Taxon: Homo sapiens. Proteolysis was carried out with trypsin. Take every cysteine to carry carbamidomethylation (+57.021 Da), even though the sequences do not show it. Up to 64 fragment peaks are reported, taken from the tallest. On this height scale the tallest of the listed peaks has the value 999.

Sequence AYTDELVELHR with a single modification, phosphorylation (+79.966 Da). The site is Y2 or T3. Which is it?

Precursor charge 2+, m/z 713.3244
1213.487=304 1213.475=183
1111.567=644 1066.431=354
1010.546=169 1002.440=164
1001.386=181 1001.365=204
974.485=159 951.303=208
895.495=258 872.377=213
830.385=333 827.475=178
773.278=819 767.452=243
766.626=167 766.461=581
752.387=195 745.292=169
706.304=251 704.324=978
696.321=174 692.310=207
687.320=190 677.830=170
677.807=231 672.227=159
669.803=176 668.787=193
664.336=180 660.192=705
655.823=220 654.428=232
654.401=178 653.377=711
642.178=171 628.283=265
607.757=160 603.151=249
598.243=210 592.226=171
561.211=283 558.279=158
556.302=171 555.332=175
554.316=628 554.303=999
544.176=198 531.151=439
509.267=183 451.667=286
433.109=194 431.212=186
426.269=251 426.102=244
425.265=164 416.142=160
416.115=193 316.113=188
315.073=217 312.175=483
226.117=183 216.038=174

Checked against b_2 at 315.073 and y_9 at 1111.567: Y2 fits, no fit for T3. Assigned site Y2: AY(+79.97)TDELVELHR.

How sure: 0.99
Assignments: 312.175 (y_2 +HR), 425.265 (y_3 +L), 554.303 (y_4 +E), 653.377 (y_5 +V), 766.461 (y_6 +L), 895.495 (y_7 +E), 1010.546 (y_8 +D), 1111.567 (y_9 +T), 677.807 (y_10^2+ +Y(+79.97)), 315.073 (b_2 +AY(+79.97)), 416.115 (b_3 +T), 531.151 (b_4 +D), 660.192 (b_5 +E), 773.278 (b_6 +L), 1001.386 (b_8 +VE), 642.178 (b_5-18), 664.336 (precursor-98^2+), 704.324 (precursor-18^2+)